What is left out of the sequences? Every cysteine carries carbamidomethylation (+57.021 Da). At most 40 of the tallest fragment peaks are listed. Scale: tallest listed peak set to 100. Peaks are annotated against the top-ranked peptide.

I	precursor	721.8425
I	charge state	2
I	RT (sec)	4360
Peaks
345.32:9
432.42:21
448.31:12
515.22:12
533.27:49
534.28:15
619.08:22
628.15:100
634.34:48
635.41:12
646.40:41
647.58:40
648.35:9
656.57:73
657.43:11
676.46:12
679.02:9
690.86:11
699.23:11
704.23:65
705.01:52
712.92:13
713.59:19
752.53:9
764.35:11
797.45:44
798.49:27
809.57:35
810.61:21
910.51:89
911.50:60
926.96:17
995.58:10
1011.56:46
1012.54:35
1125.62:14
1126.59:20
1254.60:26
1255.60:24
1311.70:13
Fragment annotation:
y4: 432.42
y5 +T: 533.27
y6 +L: 646.40
y7 +Y: 809.57
y8 +W: 995.58
b3 +HFY: 448.31
b4 +W: 634.34
b5 +Y: 797.45
b6 +L: 910.51
b7 +T: 1011.56
b8 +N: 1125.62
b9 +E: 1254.60
b9(2+): 628.15
b10 +G: 1311.70
b10(2+): 656.57
prec-18(2+): 712.92
y5 iso1: 534.28
b4 iso1: 635.41
b5 iso1: 798.49
y7 iso1: 810.61
b6 iso1: 911.50
b7 iso1: 1012.54
b9 iso1: 1255.60
Candidate: HFYWYLTNEGI, probability 0.99
Modifications: none
Explained intensity: 71%
Neutral mass: 1441.670 Da
Specificity: one end was not made by the enzyme
Order not fixed by the main ion series: H1-Y3

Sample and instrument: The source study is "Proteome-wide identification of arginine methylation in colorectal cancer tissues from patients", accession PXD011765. Derived from Homo sapiens. Sample conditions: material: colon tumour tissue, pooled from 10 patients; clinical group: colorectal cancer stage II and III. Protease for the digest: trypsin. The peptide ions were fragmented by CID; the mass spectrometer was LTQ Orbitrap Velos. Fragments were measured at unit resolution, so match them within 0.5 m/z.